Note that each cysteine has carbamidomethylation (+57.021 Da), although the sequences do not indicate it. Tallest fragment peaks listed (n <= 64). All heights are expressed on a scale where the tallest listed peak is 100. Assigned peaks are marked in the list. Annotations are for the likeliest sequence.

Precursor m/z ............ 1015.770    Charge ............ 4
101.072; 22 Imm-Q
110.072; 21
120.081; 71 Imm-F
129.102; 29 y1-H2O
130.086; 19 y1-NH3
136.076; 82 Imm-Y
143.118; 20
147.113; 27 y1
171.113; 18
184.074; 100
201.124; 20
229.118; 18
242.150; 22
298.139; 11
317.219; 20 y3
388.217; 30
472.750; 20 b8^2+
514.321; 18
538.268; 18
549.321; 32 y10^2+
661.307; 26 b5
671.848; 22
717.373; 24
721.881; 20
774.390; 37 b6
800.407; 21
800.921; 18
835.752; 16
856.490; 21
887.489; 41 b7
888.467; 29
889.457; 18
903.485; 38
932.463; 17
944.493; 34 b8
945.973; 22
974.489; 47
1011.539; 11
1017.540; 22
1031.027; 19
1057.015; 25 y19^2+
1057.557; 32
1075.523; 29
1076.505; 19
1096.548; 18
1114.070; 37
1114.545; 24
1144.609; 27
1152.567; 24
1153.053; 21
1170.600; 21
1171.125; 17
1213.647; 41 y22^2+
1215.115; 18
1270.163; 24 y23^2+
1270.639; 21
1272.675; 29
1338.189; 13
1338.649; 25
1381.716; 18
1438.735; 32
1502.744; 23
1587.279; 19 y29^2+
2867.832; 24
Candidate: RNDFQLIGIQ[Deamidated]DGYLSLLQDSGEVREDLRLPEGDLGK
Probability: 35%
Close rivals: RNDFQLIGIQDGYLSLLQ[Deamidated]DSGEVREDLRLPEGDLGK (30%); RNDFQLIGIQDGYLSLLQDSGEVREDLRLPEGDLGK isolated at M+1 (20%)
Source protein: Eukaryotic translation initiation factor 5A-1 (EIF5A, P63241) | Protein positions: 86-121 | Taxon: Homo sapiens | Measured neutral mass: 4059.051 Da

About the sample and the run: Species of origin: Homo sapiens. Experimental condition: material: cells; extract: HLA class I bound peptides (immunoprecipitation); fraction: SCX fraction 2. The spectra were recorded with HCD fragmentation.